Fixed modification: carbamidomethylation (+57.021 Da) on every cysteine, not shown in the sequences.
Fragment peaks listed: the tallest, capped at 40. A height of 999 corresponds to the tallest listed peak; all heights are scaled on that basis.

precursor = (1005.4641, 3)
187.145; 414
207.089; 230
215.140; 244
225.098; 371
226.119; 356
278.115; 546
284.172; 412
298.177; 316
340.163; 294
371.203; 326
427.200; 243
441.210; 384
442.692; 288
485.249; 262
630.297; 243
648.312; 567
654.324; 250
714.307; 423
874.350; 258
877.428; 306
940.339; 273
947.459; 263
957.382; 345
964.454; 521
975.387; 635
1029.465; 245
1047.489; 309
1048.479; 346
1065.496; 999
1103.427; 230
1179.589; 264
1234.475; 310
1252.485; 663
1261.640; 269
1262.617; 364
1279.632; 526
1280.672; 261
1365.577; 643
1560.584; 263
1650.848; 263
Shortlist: no confident match
Measured neutral mass: 3013.370 Da

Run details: The study covers Homo sapiens and Mus musculus. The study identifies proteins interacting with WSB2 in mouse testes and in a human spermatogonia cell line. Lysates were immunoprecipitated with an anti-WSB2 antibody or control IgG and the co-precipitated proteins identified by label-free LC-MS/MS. Conditions of this sample: material: testis lysate; treatment: anti-WSB2 pull-down. Digestion was done with trypsin. Tandem mass spectra were obtained on Orbitrap Fusion Lumos. Fragment peaks have been charge-reduced to 1+ wherever their charge could be determined.